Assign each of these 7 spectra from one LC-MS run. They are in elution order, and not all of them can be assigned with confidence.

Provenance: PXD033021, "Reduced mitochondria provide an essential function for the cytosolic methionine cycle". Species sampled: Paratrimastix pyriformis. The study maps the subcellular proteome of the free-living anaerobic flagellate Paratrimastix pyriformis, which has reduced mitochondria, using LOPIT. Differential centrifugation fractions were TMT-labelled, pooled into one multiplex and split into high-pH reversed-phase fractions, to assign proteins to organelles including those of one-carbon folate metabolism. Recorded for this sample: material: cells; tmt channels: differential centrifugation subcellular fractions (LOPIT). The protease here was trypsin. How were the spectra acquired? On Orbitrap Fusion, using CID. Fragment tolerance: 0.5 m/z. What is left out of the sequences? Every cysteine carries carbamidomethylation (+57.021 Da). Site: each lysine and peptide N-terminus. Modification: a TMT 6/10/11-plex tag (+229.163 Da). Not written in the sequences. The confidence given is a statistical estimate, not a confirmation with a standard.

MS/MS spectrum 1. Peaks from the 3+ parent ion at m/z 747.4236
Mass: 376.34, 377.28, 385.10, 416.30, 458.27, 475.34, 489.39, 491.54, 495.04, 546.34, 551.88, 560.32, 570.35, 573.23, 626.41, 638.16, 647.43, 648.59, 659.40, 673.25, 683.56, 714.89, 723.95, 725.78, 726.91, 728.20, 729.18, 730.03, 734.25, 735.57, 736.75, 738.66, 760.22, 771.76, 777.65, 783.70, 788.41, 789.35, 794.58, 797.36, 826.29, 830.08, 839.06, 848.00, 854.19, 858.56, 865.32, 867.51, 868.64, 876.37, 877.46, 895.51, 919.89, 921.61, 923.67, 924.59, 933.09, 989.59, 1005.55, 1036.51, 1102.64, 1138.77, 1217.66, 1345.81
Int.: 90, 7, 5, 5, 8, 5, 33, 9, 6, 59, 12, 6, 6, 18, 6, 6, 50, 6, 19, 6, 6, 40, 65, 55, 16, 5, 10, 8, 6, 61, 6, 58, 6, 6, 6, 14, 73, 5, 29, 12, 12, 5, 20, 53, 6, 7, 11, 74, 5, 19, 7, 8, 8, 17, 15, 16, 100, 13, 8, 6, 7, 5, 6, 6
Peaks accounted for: 376.34 y1+; 377.28 y1+ isotope; 416.30 b2+; 489.39 y2+; 546.34 y3+; 551.88 b9++; 560.32 b4+; 626.41 y9++; 647.43 y4+; 648.59 y4+ isotope; 659.40 b5+; 714.89 b12-H2O++; 723.95 b12++; 788.41 b13-H2O++; 794.58 y5+; 797.36 b13++; 839.06 b14-H2O++; 848.00 b14++; 867.51 b15-H2O++; 876.37 b15++; 895.51 y6+; 933.09 b16++; 989.59 b8+; 1005.55 y7-H2O+; 1102.64 b9+; 1138.77 y8+; 1217.66 b10+; 1345.81 b11+
Proposed sequence: SVGSVTTQLDQTFTGLK [99%]
Formula: C93[13C]8H168N22[15N]2O32; Protein: Uncharacterized protein (PAPYR_757, A0ABQ8UYV0); Protein's organism: Paratrimastix pyriformis; Neutral mass: 2239.249 Da; Specificity: one end was not made by the enzyme

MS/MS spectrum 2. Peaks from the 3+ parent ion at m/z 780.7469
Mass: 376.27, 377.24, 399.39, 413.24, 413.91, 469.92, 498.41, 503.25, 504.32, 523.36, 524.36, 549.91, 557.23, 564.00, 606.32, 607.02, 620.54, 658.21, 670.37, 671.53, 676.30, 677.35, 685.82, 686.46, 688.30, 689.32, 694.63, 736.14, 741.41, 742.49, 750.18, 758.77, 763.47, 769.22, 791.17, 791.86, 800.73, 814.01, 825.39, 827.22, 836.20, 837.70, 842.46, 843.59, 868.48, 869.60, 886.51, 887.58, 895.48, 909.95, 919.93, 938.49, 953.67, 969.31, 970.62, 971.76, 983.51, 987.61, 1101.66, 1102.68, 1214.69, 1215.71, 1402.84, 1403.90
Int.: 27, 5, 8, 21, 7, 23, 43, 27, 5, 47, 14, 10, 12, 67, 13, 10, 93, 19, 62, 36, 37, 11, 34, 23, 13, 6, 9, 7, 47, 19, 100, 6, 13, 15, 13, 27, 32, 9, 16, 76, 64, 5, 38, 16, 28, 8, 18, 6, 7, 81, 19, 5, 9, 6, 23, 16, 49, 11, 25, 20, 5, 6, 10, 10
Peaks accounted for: 376.27 y1+; 377.24 y1+ isotope; 413.24 b6++; 469.92 b7++; 498.41 b8++; 503.25 b3+; 504.32 b3+ isotope; 523.36 y2+; 524.36 y2+ isotope; 564.00 b9++; 620.54 b10++; 670.37 y3+; 685.82 b11++; 688.30 b5+; 689.32 b5+ isotope; 741.41 y4+; 742.49 y4+ isotope; 750.18 b12++; 758.77 y11++; 791.86 b13-NH3++ or b13-H2O++; 800.73 b13++; 825.39 b6+; 827.22 y12++; 836.20 b14++; 842.46 y5+; 843.59 y5+ isotope; 919.93 y14++; 938.49 b7+; 970.62 y6+; 971.76 y6+ isotope; 1101.66 y7+; 1102.68 y7+ isotope; 1214.69 y8+; 1402.84 y10+; 1403.90 y10+ isotope
Proposed sequence: TGN(+0.98)GQHIGMIMQTAFFK [90%]
Formula: C99[13C]8H168N24[15N]2O28S2; Neutral mass: 2339.219 Da

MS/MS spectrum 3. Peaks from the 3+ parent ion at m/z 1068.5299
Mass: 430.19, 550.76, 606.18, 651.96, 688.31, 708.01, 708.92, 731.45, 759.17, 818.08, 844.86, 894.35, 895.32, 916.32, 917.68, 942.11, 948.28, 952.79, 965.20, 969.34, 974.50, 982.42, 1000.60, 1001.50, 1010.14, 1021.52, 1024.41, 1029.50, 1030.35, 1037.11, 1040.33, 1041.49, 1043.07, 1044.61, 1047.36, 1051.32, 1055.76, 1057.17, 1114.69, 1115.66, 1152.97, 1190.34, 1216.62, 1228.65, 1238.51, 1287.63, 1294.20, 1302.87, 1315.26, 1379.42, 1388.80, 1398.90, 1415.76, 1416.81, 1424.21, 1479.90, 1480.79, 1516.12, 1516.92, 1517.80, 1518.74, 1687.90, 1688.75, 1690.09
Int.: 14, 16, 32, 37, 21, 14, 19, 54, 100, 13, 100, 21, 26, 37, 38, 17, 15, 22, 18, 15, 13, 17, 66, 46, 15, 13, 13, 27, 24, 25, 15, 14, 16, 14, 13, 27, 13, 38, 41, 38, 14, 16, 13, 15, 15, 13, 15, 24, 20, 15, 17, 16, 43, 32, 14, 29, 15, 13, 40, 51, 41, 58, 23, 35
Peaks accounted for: 430.19 y4+; 731.45 y7+; 759.17 b12++; 844.86 y16++; 895.32 y17++; 916.32 b7+; 1000.60 y10+; 1001.50 y10+ isotope; 1029.50 b8+; 1216.62 y12+; 1287.63 b22++ or y24++; 1302.87 b10+; 1415.76 b11+; 1416.81 b11+ isotope; 1479.90 b26++; 1516.92 b12+; 1687.90 y16+; 1688.75 y16+ isotope
Proposed sequence: DANTDAVLCILTPQDMTN(+0.98)PTATAEAIAR [75%]; else DANTDAVLCILTPQ(+0.98)DMTNPTATAEAIAR [5%]; else DAN(+0.98)TDAVLCILTPQDMTNPTATAEAIAR [5%]
These differ only in where the modification sits.
Protein: Acetyl-CoA synthetase (PAPYR_1269, A0ABQ8UX06); Protein's organism: Paratrimastix pyriformis; Neutral mass: 3202.568 Da

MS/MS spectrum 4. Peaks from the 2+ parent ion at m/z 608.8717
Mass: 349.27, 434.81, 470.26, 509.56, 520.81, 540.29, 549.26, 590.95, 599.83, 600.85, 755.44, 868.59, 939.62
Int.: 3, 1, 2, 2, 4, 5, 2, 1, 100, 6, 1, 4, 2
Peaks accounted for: 349.27 y4+; 599.83 precursor-H2O++; 755.44 b5+; 868.59 b6+; 939.62 b7+
Proposed sequence: ADLILIATGT [90%]
Formula: C52[13C]4H98N11[15N]O17; Protein: transketolase (PAPYR_458, A0ABQ8UYJ8); Protein's organism: Paratrimastix pyriformis; Neutral mass: 1215.729 Da; Specificity: one end was not made by the enzyme

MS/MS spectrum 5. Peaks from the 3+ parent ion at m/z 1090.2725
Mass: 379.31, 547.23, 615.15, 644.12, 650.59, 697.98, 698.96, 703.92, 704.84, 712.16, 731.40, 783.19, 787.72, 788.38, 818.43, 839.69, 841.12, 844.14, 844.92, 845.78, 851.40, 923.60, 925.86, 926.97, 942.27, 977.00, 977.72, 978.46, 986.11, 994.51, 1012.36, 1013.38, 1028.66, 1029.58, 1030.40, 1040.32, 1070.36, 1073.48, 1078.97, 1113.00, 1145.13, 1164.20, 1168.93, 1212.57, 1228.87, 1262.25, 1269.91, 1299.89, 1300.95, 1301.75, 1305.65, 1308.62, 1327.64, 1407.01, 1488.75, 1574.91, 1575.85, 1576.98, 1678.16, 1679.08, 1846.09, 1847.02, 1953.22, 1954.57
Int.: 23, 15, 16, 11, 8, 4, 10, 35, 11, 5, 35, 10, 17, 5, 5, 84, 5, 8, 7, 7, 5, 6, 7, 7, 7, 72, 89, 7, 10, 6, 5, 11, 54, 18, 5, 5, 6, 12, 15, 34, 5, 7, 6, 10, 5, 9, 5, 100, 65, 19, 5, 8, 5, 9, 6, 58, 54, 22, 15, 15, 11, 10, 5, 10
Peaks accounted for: 547.23 y5+; 644.12 y6+; 703.92 y14++; 731.40 y7+; 787.72 y16++; 977.00 y20++; 1028.66 y10+ or b19++; 1113.00 y23++; 1212.57 y12+ or b23++; 1407.01 y14+; 1574.91 y16+; 1575.85 y16+ isotope; 1953.22 y20+
Proposed sequence: SM(+15.99)AVISPLEAAPPALPAPPAIPSLSPSPMGR isolated at M+1 [35%]
Neutral mass: 3267.796 Da (M+1 peak)

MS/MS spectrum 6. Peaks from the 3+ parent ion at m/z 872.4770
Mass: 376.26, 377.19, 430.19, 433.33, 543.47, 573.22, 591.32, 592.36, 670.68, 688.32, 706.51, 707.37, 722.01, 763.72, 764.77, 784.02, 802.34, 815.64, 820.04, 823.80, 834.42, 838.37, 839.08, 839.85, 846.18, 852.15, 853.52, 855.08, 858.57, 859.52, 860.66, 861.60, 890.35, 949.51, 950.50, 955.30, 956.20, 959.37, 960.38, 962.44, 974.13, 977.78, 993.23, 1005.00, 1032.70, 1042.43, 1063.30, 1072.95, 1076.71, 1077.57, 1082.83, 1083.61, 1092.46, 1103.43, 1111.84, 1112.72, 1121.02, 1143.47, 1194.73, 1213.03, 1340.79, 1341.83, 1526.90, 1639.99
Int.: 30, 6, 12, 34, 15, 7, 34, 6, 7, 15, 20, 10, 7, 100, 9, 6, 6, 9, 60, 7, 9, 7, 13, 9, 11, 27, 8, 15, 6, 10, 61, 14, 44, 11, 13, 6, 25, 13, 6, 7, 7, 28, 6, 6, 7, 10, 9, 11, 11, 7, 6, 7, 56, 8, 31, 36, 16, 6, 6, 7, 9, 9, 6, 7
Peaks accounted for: 376.26 y1+; 377.19 y1+ isotope; 430.19 b2+; 433.33 y2+; 543.47 b3+; 591.32 y4+; 592.36 y4+ isotope; 688.32 y5-H2O+; 706.51 y5+; 707.37 y5+ isotope; 763.72 b12++; 820.04 b13++; 834.42 b6+ or y14++; 858.57 y7-H2O+; 859.52 y7-NH3+; 890.35 b15-H2O++; 949.51 b7+; 977.78 y8+; 1032.70 b18-H2O++; 1092.46 b19++; 1111.84 b20-H2O++; 1121.02 b20++; 1143.47 y20++; 1340.79 b10+; 1341.83 b10+ isotope
Proposed sequence: TVISGFDPFFNAITGLN(+0.98)GTGK [99%]
Formula: C115[13C]8H189N25[15N]2O35; Protein: Structural maintenance of chromosomes protein (PAPYR_5151, A0ABQ8UIM5); Protein's organism: Paratrimastix pyriformis; Neutral mass: 2614.409 Da

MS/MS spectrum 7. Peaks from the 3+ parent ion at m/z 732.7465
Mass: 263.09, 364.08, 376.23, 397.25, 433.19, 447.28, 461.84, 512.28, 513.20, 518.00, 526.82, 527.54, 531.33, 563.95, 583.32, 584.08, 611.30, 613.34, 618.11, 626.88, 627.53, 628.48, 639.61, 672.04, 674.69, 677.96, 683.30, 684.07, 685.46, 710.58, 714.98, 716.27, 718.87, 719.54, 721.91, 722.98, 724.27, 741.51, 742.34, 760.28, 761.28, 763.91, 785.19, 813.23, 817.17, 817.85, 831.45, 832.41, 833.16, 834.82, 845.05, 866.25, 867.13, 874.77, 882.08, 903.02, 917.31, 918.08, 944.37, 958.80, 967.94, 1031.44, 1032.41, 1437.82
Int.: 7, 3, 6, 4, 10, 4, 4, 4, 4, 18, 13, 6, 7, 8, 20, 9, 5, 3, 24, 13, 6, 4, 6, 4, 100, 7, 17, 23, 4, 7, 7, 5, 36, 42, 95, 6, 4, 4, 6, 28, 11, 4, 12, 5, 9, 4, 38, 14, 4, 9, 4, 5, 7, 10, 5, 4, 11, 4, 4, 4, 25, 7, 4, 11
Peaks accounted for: 263.09 y2+; 364.08 y3+; 526.82 b8++; 531.33 b3+; 583.32 b9++; 618.11 b10-H2O++; 626.88 b10++; 674.69 b11-H2O++; 683.30 b11++; 718.87 b12++; 741.51 b5+; 742.34 y7-H2O+; 760.28 y7+; 761.28 y7+ isotope; 813.23 y8-H2O+; 817.17 b14++; 831.45 y8+; 832.41 y8+ isotope; 917.31 b16++; 944.37 y9+; 967.94 b17++; 1031.44 y10+; 1032.41 y10+ isotope
Proposed sequence: TTVPLPTLLSLAPVEATDE [90%]
Formula: C96[13C]4H167N20[15N]O33; Protein: Long-chain primary alcohol dehydrogenase AdhA (PAPYR_3614, A0ABQ8UM26); Protein's organism: Paratrimastix pyriformis; Neutral mass: 2195.218 Da; Specificity: one end was not made by the enzyme